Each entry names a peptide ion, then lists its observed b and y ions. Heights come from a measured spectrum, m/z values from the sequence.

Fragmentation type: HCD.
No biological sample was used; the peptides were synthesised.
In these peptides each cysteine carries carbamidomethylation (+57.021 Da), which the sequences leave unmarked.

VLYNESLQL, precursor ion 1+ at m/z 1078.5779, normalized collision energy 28
	619.309	1.00 b_5
	706.341	0.79 b_6
	819.425	0.55 b_7
	947.483	0.41 b_8
	260.160	0.36 y_2
	490.266	0.35 b_4
	213.160	0.34 b_2
	376.223	0.29 b_3
	373.245	0.16 y_3

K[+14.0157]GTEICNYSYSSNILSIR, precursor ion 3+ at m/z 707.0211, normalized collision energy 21
	889.510	1.00 y_8
	816.372	0.84 b_14^2
	488.319	0.80 y_4
	375.235	0.72 y_3
	1139.605	0.65 y_10
	1052.573	0.61 y_9
	490.729	0.55 b_8^2
	802.478	0.52 y_7
	534.245	0.44 b_9^2
	817.387	0.44 b_7
	1067.483	0.43 b_9
	759.830	0.38 b_13^2
	659.293	0.35 b_11^2
	715.446	0.27 y_6
	872.914	0.26 b_15^2
	980.451	0.26 b_8
	526.790	0.25 y_9^2
	175.119	0.18 y_1
	601.403	0.16 y_5
	409.197	0.15 b_7^2
	1230.546	0.15 b_10
	615.777	0.13 b_10^2
	288.203	0.08 y_2
	570.306	0.07 y_10^2
	703.344	0.07 b_6

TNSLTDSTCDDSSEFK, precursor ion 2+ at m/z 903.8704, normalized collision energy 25
	1391.527	1.00 y_12
	1290.479	0.59 y_11
	1088.420	0.41 y_9
	216.098	0.38 b_2
	303.130	0.33 b_3
	1175.452	0.27 y_10
	597.288	0.25 y_5
	1504.611	0.22 y_13
	294.181	0.20 y_2
	632.289	0.19 b_6
	987.372	0.17 y_8
	1591.643	0.16 y_14
	696.267	0.15 y_12^2
	510.256	0.13 y_4
	147.113	0.12 y_1
	796.325	0.12 y_14^2
	416.214	0.09 b_4
	712.315	0.09 y_6